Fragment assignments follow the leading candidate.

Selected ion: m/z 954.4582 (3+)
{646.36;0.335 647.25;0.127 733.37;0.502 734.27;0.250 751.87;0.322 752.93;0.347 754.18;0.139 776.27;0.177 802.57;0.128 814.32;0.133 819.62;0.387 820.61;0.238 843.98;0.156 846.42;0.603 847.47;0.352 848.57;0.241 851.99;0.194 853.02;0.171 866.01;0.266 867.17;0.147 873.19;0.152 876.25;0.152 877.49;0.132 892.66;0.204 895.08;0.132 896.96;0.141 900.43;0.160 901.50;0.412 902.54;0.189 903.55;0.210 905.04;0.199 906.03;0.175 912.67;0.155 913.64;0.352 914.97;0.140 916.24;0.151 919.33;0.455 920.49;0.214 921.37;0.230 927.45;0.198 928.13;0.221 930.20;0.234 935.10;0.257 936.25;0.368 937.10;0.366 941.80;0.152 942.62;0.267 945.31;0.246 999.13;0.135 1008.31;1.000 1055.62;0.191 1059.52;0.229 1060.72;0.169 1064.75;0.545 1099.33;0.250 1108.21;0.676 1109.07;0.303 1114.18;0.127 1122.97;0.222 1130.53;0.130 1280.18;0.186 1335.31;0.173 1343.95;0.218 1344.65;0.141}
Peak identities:
1008.31 → b20²⁺
1108.21 → b22²⁺
846.42 → y7
1064.75 → b21²⁺
733.37 → y6
901.50 → b17²⁺
847.47 → y7+i
646.36 → y5
866.01 → b16²⁺
734.27 → y6+i
945.31 → y8
930.20 → b18²⁺ or b9
1059.52 → y10
1343.95 → b26²⁺
927.45 → y8-H2O
1060.72 → y10+i
1130.53 → y11
647.25 → y5+i
Putative peptide: TESEAVELANDTHYGLAGGVISDDLQR as its M+1 isotope (highly likely)
Formula: C120H190N34O47; Monoisotopic mass: 2859.3523 Da; Intensity explained: 40%; Bond coverage: 7 of 26

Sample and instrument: For digestion, trypsin was used. Fragmented using CID. Expect fragment mass errors of up to 0.5 m/z.